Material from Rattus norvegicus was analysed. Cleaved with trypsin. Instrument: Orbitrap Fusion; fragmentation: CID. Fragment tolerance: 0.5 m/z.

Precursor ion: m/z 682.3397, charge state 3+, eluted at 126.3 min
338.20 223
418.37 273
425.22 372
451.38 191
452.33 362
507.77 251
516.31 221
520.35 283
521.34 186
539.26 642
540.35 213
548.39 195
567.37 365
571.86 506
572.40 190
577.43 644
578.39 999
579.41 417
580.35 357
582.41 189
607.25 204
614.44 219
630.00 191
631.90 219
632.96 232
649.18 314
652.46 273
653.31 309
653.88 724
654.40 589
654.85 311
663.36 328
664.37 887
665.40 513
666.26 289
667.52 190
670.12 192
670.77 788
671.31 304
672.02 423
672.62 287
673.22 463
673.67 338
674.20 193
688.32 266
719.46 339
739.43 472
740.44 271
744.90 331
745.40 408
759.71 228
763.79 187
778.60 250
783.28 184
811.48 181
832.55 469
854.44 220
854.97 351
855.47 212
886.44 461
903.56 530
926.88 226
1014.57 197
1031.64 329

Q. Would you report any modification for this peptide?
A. Yes. The peptide carries the following: an iTRAQ 8-plex tag on the N-terminus and oxidation on M8.

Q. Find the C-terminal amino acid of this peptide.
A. R = arginine.

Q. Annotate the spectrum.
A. y2 (338.20), y3 (425.22), y4 (539.26), y5 (652.46), y6 (739.43), y7 (886.44), y8^2 (507.77), y9^2 (571.86), y10^2 (607.25), b1 (418.37), b3 (719.46), b4 (832.55), b5 (903.56), b6 (1031.64), b8^2 (653.88), b12^2 (854.44), y8 or b6-17 (1014.57), y4 isotope (540.35), y6 isotope (740.44)

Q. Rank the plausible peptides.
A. [iTRAQ8plex]-IWDLAQQM[Oxidation]SLNSYR (high)

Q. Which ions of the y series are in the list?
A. y2, y3, y4, y5, y6, y7, y8, y9 and y10.

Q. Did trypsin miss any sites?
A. Missed sites: 0.

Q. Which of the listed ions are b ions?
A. b1, b3, b4, b5, b6, b8 and b12.